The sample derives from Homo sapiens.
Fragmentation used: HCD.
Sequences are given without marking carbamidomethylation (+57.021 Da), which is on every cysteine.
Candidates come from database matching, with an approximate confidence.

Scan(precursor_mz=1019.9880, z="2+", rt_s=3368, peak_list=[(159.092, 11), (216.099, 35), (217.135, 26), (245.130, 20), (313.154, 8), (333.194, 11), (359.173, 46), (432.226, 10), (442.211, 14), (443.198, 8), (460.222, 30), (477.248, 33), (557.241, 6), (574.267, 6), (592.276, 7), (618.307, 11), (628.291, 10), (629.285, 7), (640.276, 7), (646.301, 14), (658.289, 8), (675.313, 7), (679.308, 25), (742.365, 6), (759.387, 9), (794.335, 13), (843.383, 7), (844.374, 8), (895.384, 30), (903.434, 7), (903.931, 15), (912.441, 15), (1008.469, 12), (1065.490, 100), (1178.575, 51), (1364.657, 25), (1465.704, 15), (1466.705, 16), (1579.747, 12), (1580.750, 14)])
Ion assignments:
mz,ion
333.194,y2
477.248,y4
592.276,y5
679.308,y6
794.335,y7
895.384,y8
1008.469,y9
1065.490,y10
1178.575,y11
1364.657,y12
1465.704,y13
1579.747,y14
912.441,y16^2
216.099,b2
313.154,b3
460.222,b4
574.267,b5
675.313,b6
903.434,y16-H2O^2
903.931,y16-NH3^2
442.211,b4-H2O
443.198,b4-NH3
557.241,b5-NH3
658.289,b6-NH3
843.383,b7-H2O
844.374,b7-NH3
432.226,a4
217.135,PF-CO internal
245.130,PF internal
359.173,NPF internal
646.301,PFNTW internal
759.387,PFNTWI internal
159.092,W immonium
1466.705,y13 13C
1580.750,y14 13C
Top hit: TNPFNTWIGLTDSDGSWK (0.99)
Monoisotopic mass: 2037.9432 Da | Explained intensity: 94% | Backbone bonds with an ion: 14 of 17 | Species: Homo sapiens | Observed mass: 2037.961 Da